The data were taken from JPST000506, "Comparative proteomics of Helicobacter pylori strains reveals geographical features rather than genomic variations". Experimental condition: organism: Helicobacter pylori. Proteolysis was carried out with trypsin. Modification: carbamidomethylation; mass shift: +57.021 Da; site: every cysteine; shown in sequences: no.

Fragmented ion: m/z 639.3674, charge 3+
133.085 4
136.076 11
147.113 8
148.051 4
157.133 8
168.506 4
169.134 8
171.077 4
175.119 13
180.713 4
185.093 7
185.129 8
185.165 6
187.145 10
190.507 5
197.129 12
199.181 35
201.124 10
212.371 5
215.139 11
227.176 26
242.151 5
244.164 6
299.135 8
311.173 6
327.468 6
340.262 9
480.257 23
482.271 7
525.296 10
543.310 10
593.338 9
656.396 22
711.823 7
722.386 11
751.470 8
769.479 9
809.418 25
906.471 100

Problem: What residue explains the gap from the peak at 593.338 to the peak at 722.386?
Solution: Measured gap 129.048 versus residue mass 129.043: a match to glutamate (E).

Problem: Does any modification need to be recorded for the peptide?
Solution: None.

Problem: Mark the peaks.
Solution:
- y1 +R, 175.119
- y4 +AAY, 480.257
- y5 +I, 593.338
- y6 +E, 722.386
- y7 +S, 809.418
- y8 +P, 906.471
- b2 +II, 227.176
- b3 +L, 340.262
- b6 +TNT, 656.396
- b7 +L, 769.479
- b7-18, 751.470
- a2, 199.181
- int IA-28, 157.133
- int PS, 185.093
- int IA, 185.129
- int LT-28, 187.145
- int LT-18, 197.129
- int LT, 215.139
- int IQ, 242.151
- Imm-Y, 136.076

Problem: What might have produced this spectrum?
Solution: IILTNTLIQPSEIAAYR
Confidence: 0.99

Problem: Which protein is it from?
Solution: site-specific DNA-methyltransferase (adenine-specific) (BB432_01650, A0AAX0RK61, Helicobacter pylori), residues 436 to 452; it is shared, with other genes numbering 1.